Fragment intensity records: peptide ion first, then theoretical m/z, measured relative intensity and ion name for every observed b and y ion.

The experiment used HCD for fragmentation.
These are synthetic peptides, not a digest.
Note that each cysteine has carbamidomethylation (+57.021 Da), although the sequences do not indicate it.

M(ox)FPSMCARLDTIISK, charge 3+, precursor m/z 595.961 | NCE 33
147.113:23 y1|234.145:40 y2|295.111:11 b2|
347.229:13 y3|561.361:5 y5|588.824:3 y10^2+|
654.344:8 y11^2+|697.860:18 y12^2+|746.387:100 y13^2+|
819.921:5 y14^2+

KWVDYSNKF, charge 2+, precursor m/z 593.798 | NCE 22
166.086:27 y1|294.181:19 y2|315.182:20 b2|
408.224:7 y3|414.250:37 b3|495.256:14 y4|
511.259:35 b8^2+|529.277:55 b4|529.751:7 y8^2+|
658.320:49 y5|692.340:27 b5|773.346:34 y6|
779.372:20 b6|872.415:63 y7|893.415:38 b7|
1021.510:24 b8|1058.494:100 y8

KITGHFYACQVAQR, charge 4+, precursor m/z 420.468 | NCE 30
175.119:15 y1|187.611:2 y3^2+|237.145:1 y4^2+|
242.186:1 b2|269.161:1 b5^2+|303.178:16 y2|
342.695:3 b6^2+|374.215:100 y3|424.227:12 b7^2+|
459.745:26 b8^2+|473.283:21 y4|537.314:5 b5|
539.761:18 b9^2+|601.342:2 y5|603.790:7 b10^2+|
653.324:1 b11^2+|684.383:4 b6|847.446:2 b7|
918.483:6 b8|1078.514:2 b9

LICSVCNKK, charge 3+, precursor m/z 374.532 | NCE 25
147.113:11 y1|227.175:9 b2|275.144:1 y4^2+|
275.208:3 y2|324.679:2 y5^2+|368.195:10 y6^2+|
387.206:2 b3|389.251:4 y3|448.210:100 y7^2+|
474.238:1 b4|504.752:34 y8^2+|549.281:18 y4|
648.350:13 y5|735.382:23 y6|895.412:7 y7

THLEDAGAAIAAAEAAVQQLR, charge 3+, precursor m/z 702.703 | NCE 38
175.119:23 y1|239.114:14 b2|288.203:10 y2|
352.198:7 b3|362.667:2 b7^2+|398.185:13 b8^2+|
416.262:13 y3|433.704:29 b9^2+|481.241:7 b4|
490.246:35 b10^2+|525.764:34 b11^2+|544.320:29 y4|
561.283:14 b12^2+|596.267:7 b5|596.801:4 b13^2+|
643.389:33 y5|661.323:1 b14^2+|667.305:8 b6|
714.426:45 y6|724.326:14 b7|785.463:44 y7|
795.363:42 b8|866.400:100 b9|914.505:34 y8|
979.484:15 b10|985.543:28 y9|1050.521:9 b11|
1056.580:20 y10|1121.559:5 b12|1127.617:16 y11

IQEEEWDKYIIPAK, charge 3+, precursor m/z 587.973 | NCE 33
147.113:20 y1|158.105:1 y3^2+|214.647:1 y4^2+|
218.150:11 y2|242.150:16 b2|315.203:100 y3|
352.721:1 y6^2+|371.193:2 b3|416.768:2 y7^2+|
428.287:12 y4|474.282:1 y8^2+|500.235:1 b4|
529.743:1 b8^2+|541.371:3 y5|567.321:3 y9^2+|
611.275:1 b9^2+|629.278:1 b5|631.843:3 y10^2+|
667.817:1 b10^2+|696.364:3 y11^2+|704.434:5 y6|
724.359:1 b11^2+|760.885:12 y12^2+|808.404:1 b13^2+|
815.357:1 b6|824.914:5 y13^2+|832.529:3 y7|
947.556:3 y8|1058.479:1 b8|1133.635:2 y9|
1221.542:2 b9|1262.678:1 y10|1334.626:2 b10|
1391.721:1 y11|1447.710:1 b11

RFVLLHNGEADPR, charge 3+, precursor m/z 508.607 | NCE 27
175.119:3 y1|272.172:84 y2|304.177:1 b2|
383.740:4 b6^2+|403.245:1 b3|440.761:7 b7^2+|
448.204:1 y8^2+|458.236:1 y4|469.272:3 b8^2+|
516.329:3 b4|533.793:9 b9^2+|561.289:1 y10^2+|
569.312:4 b10^2+|626.825:100 b11^2+|629.413:12 b5|
644.300:2 y6|758.343:3 y7|766.472:5 b6|
880.515:1 b7|895.402:1 y8

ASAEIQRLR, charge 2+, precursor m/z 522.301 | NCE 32
159.076:37 b2|175.119:100 y1|230.114:7 b3|
286.685:6 y4^2+|288.203:22 y2|343.227:65 y5^2+|
359.156:39 b4|407.748:13 y6^2+|435.246:7 b8^2+|
443.267:36 y7^2+|444.304:7 y3|472.240:7 b5|
486.783:44 y8^2+|572.363:17 y4|600.299:2 b6|
685.447:9 y5|756.400:36 b7|814.489:9 y6|
869.484:42 b8|885.526:7 y7|972.559:3 y8

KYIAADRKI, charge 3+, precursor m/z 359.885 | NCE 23
132.102:4 y1|208.653:45 y3^2+|260.197:1 y2|
266.166:2 y4^2+|292.166:4 b2|301.685:5 y5^2+|
337.203:21 y6^2+|393.745:43 y7^2+|405.250:11 b3|
409.730:2 b7^2+|416.298:7 y3|473.777:6 b8^2+|
475.277:85 y8^2+|476.287:18 b4|531.325:22 y4|
547.324:1 b5|602.362:34 y5|662.351:8 b6|
673.399:100 y6|786.483:6 y7|818.452:4 b7

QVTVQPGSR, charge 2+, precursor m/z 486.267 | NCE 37
175.119:11 y1|208.616:1 y4^2+|228.134:12 b2|
262.151:2 y2|319.172:7 y3|329.182:6 b3|
416.225:100 y4|428.250:1 b4|544.284:34 y5|
643.352:24 y6|744.400:93 y7|843.468:6 y8

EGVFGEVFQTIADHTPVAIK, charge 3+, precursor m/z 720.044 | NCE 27
147.113:8 y1|187.071:33 b2|286.140:32 b3|
433.208:8 b4|527.355:6 y5|647.362:11 y12^2+|
720.896:83 y13^2+|770.430:37 y14^2+|834.951:18 y15^2+|
863.462:100 y16^2+|880.489:6 y8|936.996:100 y17^2+|
951.526:12 y9|1165.658:6 y11

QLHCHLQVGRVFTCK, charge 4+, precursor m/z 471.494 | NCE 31
147.113:87 y1|242.150:20 b2|307.143:23 y2|
338.653:8 b5^2+|379.209:17 b3|395.195:10 b6^2+|
403.225:14 y10^3+|408.191:20 y3|434.229:37 y7^2+|
448.912:27 y11^3+|483.763:82 y8^2+|502.255:61 y12^3+|
526.277:8 b13^3+|547.792:89 y9^2+|547.942:100 y13^3+|
579.621:14 b14^3+|585.636:14 y14^3+|604.334:62 y10^2+|
615.320:32 b10^2+|672.864:23 y11^2+|676.298:12 b5|
738.388:12 b12^2+|752.879:24 y12^2+|867.451:8 y7

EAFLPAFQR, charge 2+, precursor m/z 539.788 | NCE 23
175.119:1 y1|201.087:7 b2|303.178:1 y2|
309.672:14 y5^2+|348.155:24 b3|366.214:3 y6^2+|
439.748:1 y7^2+|450.246:2 y3|461.239:9 b4|
475.266:1 y8^2+|521.283:2 y4|558.292:1 b5|
618.336:100 y5|629.329:1 b6|731.420:8 y6|
776.398:1 b7|878.488:6 y7|949.525:1 y8

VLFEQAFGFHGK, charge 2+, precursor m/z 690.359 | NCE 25
147.113:4 y1|204.134:18 y2|213.160:54 b2|
341.193:16 y3|360.228:14 b3|446.227:5 y8^2+|
488.262:5 y4|489.271:10 b4|510.749:6 y9^2+|
545.283:27 y5|584.283:100 y10^2+|588.795:1 b10^2+|
617.329:6 b5|640.825:28 y11^2+|688.366:9 b6|
692.352:35 y6|763.389:35 y7|835.435:3 b7|
891.447:26 y8|892.456:12 b8|1020.490:31 y9|
1039.525:2 b9|1167.558:46 y10|1176.584:7 b10|
1233.605:1 b11|1280.642:2 y11